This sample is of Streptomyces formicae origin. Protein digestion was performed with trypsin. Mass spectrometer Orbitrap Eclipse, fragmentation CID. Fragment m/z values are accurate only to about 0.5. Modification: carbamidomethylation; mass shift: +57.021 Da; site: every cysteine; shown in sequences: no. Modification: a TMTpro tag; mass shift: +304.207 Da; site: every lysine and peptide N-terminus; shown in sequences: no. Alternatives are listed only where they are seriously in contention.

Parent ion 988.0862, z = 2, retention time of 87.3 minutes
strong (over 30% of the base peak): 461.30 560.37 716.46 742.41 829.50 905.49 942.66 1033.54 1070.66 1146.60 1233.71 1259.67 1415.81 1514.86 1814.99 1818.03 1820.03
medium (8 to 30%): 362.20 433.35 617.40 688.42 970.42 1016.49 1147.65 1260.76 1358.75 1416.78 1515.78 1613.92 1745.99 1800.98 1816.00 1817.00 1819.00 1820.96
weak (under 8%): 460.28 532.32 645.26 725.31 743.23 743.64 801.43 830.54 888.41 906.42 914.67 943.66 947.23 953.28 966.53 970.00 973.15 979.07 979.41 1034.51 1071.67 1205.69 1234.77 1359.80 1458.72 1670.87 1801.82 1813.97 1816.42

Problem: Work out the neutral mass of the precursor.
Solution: 1974.158 Da, where the mass equals 2 times (m/z − 1.00728).

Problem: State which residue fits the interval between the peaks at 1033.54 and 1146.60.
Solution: The spacing comes out at 113.06. That corresponds to leucine or isoleucine (L/I), residue mass 113.08.

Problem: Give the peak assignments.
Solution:
645.26: y7
742.41: y8 +P
905.49: y9 +Y
1033.54: y10 +Q
1146.60: y11 +I
1259.67: y12 +L
1358.75: y13 +V
1415.81: y14 +G
1514.86: y15 +V
1613.92: y16 +V
362.20: b1 +G
461.30: b2 +V
560.37: b3 +V
617.40: b4 +G
716.46: b5 +V
829.50: b6 +L
942.66: b7 +I
1070.66: b8 +Q
1233.71: b9 +Y
1458.72: b12 +PGA
1800.98: b16
725.31: y8-17
888.41: y9-17
1016.49: y10-17
433.35: a2
532.32: a3
688.42: a5
801.43: a6
914.67: a7
1205.69: a9
979.07: parent-18(2+)
743.23: y8 13C
830.54: b6 13C
906.42: y9 13C
943.66: b7 13C
1034.51: y10 13C
1071.67: b8 13C
1147.65: y11 13C
1234.77: b9 13C
1260.76: y12 13C
1416.78: y14 13C
1515.78: y15 13C
1801.82: b16 13C

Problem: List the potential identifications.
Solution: GVVGVLIQYPGASGVVR
Confidence: 98%

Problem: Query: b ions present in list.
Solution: b1, b2, b3, b4, b5, b6, b7, b8, b9, b12 and b16.

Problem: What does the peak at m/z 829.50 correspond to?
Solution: Identity of m/z 829.50: b6 - the first 6 residues (GVVGVL), charge 1+.